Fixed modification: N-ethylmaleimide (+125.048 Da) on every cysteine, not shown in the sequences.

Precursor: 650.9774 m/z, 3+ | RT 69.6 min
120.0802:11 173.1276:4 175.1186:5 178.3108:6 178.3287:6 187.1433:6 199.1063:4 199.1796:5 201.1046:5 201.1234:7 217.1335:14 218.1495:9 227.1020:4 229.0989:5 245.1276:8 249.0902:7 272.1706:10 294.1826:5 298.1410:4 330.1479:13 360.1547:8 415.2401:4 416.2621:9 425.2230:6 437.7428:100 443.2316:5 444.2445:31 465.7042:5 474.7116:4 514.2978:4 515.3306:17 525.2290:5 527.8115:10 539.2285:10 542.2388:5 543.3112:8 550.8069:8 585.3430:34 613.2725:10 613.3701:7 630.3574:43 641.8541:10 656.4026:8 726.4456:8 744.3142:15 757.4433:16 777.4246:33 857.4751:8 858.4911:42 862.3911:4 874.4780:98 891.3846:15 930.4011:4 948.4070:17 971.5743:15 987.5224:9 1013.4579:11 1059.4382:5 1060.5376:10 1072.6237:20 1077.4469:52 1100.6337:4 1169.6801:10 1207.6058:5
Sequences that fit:
#1 TM[+15.9949]VGHAMFGEPFDVQLR: very high
PTMs: oxidation on M2; Molecular formula: C86H131N23O25S2; Monoisotopic mass: 1949.9128 Da; Mass error: -1.2 ppm; Matched intensity: 60%; Bonds covered: 12 of 16; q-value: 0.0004; Order not shown by the fragments: T1-M2, V3-H5, Q15-L16
Fragment assignments:
  120.08 immonium F
  175.12 y1
  199.11 internal-EP-28
  217.13 internal-PF-28
  227.10 internal-EP
  245.13 internal-PF
  249.09 b2
  330.15 b3-18
  360.15 internal-PFD
  416.26 y3
  437.74 y7^2
  465.70 b9-18^2
  474.71 b9^2
  515.33 y4
  539.23 b10^2
  542.24 b5
  613.27 b6
  630.36 y5
  744.31 b7
  777.42 y6
  874.48 y7
  891.38 b8
  930.40 b9-18
  948.41 b9
  1059.44 b10-18
  1060.54 y9
  1077.45 b10
  1207.61 y10
Apparently also in the isolation window: MPTITTLVPEAK, 2+, precursor 650.86. Ions: y2 218.15, b2 229.10, b4 443.23, y4 444.24, y5 543.31, y7 757.44, b8 857.48, y8 858.49, y9 971.57, y10 1072.62, y11 1169.68

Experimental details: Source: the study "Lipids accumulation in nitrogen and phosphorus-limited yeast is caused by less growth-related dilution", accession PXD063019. Species in the dataset: Yarrowia lipolytica and Rhodotorula toruloides. Experimental condition: strain: IFO0880; material: cells; method: label-free data-dependent acquisition, Orbitrap Fusion Lumos. Cleaved with trypsin. Fragmentation = HCD.